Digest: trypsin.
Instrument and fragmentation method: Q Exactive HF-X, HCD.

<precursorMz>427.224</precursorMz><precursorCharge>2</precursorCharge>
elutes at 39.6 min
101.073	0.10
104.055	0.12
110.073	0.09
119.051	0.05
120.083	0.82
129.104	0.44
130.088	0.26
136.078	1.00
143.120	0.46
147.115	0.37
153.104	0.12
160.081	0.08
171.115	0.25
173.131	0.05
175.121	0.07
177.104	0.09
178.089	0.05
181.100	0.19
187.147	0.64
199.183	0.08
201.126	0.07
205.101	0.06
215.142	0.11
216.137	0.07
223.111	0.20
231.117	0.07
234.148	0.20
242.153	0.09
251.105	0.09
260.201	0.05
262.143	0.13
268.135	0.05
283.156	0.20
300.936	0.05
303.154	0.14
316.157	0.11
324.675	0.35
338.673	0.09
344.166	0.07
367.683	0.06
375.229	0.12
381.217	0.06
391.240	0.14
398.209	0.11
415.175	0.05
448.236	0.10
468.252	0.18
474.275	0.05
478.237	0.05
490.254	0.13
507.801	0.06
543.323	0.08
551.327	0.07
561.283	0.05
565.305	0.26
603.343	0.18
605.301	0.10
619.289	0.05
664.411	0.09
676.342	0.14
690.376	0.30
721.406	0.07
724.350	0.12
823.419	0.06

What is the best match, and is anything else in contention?
YSIDLDK
Probability: 99%

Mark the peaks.
136.078  immonium Y
129.104  y1-H2O
147.115  y1
690.376  y6
130.088  y1-NH3
223.111  a2
603.343  y5
490.254  y4
262.143  y2
375.229  y3
316.157  int SID
251.105  b2

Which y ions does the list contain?
y1, y2, y3, y4, y5 and y6.